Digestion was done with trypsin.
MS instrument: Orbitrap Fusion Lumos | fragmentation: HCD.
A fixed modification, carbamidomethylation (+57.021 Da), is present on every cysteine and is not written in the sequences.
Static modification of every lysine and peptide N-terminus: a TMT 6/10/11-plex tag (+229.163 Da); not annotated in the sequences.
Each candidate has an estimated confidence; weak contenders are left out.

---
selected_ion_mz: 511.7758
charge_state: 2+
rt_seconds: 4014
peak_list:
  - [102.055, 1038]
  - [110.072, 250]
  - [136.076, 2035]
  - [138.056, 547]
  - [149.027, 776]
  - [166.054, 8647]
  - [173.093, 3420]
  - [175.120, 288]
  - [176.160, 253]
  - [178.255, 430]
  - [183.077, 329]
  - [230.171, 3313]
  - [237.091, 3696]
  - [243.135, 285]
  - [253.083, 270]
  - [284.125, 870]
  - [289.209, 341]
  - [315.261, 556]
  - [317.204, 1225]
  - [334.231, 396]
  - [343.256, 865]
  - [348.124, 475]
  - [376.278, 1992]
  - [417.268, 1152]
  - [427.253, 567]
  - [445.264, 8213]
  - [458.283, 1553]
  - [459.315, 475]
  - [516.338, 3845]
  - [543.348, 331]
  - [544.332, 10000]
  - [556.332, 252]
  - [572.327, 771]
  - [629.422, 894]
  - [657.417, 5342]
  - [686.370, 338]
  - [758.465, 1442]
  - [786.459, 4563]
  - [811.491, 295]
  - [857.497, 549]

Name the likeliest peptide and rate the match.
SQVLEAM(ox) - firm

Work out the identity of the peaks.
ion	m/z
b3	544.332
y1	166.054
b2	445.264
b4	657.417
b5	786.459
a3	516.338
y2	237.091
y2-CH4SO	173.093
cleaved tag	230.171
a5	758.465
b1	317.204
a2	417.268
immonium E	102.055
a4	629.422
b2-H2O	427.253
b6	857.497
y3-H2O	348.124
a1	289.209
internal LE	243.135

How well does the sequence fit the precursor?
Error in ppm: +5.2 (calculated m/z 511.7731).

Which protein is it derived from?
peptidylprolyl isomerase (Dhaf_0132, B8FZB8), residues 75 to 81.